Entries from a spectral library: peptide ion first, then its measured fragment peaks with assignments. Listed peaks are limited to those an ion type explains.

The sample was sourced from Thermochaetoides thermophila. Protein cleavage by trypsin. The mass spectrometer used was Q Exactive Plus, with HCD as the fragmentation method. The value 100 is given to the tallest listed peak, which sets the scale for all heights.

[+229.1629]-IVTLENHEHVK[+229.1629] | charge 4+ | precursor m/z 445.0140
899.542 8 b6
785.497 9 b5
741.445 28 y4
723.436 7 y4-18
668.362 9 y9^2
656.453 15 b4
638.442 5 b4-18
617.839 23 y8^2
612.401 63 y3
609.328 8 y8-17^2
583.323 8 b8^2
561.297 34 y7^2
552.292 26 y7-18^2
543.369 91 b3
525.358 35 b3-18
515.376 6 a3
510.194 7 internal-ENHE
496.776 24 y6^2
488.262 10 y6-17^2
475.343 57 y2
442.322 98 b2
439.755 22 y5^2
414.326 8 a2
381.151 17 internal-ENH
376.275 100 y1
363.140 10 internal-ENH-18
362.220 6 y4-18^2
343.253 85 b1
315.258 27 a1
306.705 10 y3^2
267.108 12 internal-HE
252.108 13 internal-NH
249.098 8 internal-HE-18
230.170 49 cleaved tag
110.071 36 immonium H
102.055 5 immonium E
ID confidence: 99%

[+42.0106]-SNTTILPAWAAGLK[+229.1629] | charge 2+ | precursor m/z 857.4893
1268.794 6 y10
1155.706 29 y9
1042.622 100 y8
945.567 6 y7
874.531 12 y6
688.455 25 y5
617.417 21 y4
554.271 3 internal-PAWAAG
546.380 25 y3
541.260 36 b5-18
497.247 2 internal-PAWAA
489.359 8 y2
446.187 7 b4
428.176 63 b4-18
426.212 4 internal-PAWA
376.274 20 y1
355.175 4 internal-PAW
345.140 9 b3
327.129 14 b3-18
317.143 3 a3
244.092 4 b2
230.169 12 cleaved tag
226.081 9 b2-18
169.097 3 internal-PA
159.091 4 immonium W
ID confidence: 99%